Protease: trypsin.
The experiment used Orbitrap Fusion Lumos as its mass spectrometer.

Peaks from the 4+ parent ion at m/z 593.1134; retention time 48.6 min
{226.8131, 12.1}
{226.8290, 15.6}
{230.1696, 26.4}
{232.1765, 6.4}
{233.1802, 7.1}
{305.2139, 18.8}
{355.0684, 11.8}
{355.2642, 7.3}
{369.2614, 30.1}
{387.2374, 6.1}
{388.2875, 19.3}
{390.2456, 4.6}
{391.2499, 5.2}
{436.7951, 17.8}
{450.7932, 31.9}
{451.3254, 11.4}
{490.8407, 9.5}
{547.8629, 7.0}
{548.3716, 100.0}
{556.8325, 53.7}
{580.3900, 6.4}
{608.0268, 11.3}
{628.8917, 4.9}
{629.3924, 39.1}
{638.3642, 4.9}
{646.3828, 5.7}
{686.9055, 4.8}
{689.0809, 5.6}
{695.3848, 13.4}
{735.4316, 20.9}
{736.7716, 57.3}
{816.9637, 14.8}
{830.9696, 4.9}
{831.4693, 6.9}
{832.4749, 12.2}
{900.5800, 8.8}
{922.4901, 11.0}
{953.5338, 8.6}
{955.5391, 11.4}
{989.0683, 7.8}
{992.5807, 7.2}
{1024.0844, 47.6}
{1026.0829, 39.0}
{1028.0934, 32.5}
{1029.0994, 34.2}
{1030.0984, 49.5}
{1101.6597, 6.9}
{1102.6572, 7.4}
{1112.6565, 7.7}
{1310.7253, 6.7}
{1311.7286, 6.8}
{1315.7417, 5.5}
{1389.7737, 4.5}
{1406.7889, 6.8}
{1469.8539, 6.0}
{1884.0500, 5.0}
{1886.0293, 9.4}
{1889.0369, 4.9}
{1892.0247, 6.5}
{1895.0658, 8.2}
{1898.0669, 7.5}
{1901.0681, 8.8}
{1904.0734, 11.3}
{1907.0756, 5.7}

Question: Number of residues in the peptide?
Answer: Residues: 9.

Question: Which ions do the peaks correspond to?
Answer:
548.3716: y2 +PK(tmtpro)
490.8407: y3++ +K(tmtpro)
547.8629: y4++ +N
629.3924: y5++ +Y
686.9055: y6++ +D
1469.8539: y7 +P
735.4316: y7++
816.9637: y8++ +Y
369.2614: b1++ +(tmtpro)-K(tmtpro)
900.5800: b2 +Y
450.7932: b2++
1112.6565: b4 +PD
556.8325: b4++
638.3642: b5++ +Y
1389.7737: b6 +N
695.3848: b6++
608.0268: b7+++ +K(tmtpro)
922.4901: int(PDYNK(tmtpro))
305.2139: tag ion

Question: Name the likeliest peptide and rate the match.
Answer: (tmtpro)-K(tmtpro)YPDYNK(tmtpro)PK(tmtpro)
Chance of being right: 99%

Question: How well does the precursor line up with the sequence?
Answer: Theory gives m/z 593.1138; the error is then -0.7 ppm.

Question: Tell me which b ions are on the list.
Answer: b1, b2, b4, b5, b6 and b7.

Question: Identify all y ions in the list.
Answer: y2, y3, y4, y5, y6, y7 and y8.

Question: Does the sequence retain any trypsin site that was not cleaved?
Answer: 1, after K1.